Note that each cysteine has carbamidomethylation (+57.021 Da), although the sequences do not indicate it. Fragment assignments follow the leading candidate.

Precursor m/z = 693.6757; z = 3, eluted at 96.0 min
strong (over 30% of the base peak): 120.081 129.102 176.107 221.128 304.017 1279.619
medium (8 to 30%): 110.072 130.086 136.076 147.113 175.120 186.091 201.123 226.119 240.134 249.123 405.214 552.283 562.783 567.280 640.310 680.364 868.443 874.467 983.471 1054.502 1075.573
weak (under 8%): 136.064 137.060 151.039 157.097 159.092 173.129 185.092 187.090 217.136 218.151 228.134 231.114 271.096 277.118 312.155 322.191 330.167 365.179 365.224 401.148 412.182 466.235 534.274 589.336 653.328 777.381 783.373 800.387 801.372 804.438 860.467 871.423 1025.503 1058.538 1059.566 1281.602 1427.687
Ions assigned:
* 147.113 = y1 +K
* 365.179 = y3 +SM
* 466.235 = y4 +T
* 567.280 = y5 +T
* 680.364 = y6 +L
* 868.443 = y8 +ST
* 983.471 = y9 +D
* 1054.502 = y10 +A
* 1279.619 = y12 +PQ
* 640.310 = y12++
* 249.123 = b2 +FT
* 653.328 = b5 +FEK
* 800.387 = b6 +F
* 1025.503 = b8 +PQ
* 129.102 = y1-H2O
* 130.086 = y1-NH3
* 231.114 = b2-H2O
* 783.373 = b6-NH3
* 221.128 = a2
* 226.119 = int. PQ
* 277.118 = int. FE
* 405.214 = int. FEK
* 412.182 = int. PQAD
* 552.283 = int. FEKF
* 120.081 = immonium F
Proposed peptide: FTFEKFPQADSTLTTSMK
Probability: 0.99
Chemical formula: C94H143N21O30S; Precursor mass error: +1.1 ppm; Bond coverage: 11 of 17; Source protein: Carbamoyl phosphate synthase large chain (carB, A0AAI8QGU9); Residues: 358-375; Species: Helicobacter cinaedi; Neutral mass: 2078.005 Da

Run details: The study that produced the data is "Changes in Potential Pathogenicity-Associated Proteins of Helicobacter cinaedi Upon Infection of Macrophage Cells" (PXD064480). Sample source (organism): Helicobacter cinaedi CCUG 18818 = ATCC BAA-847. Conditions of this sample: strain: ATCC BAA-847. Digestion of the proteins employed trypsin. Instrument for these spectra: Q Exactive HF.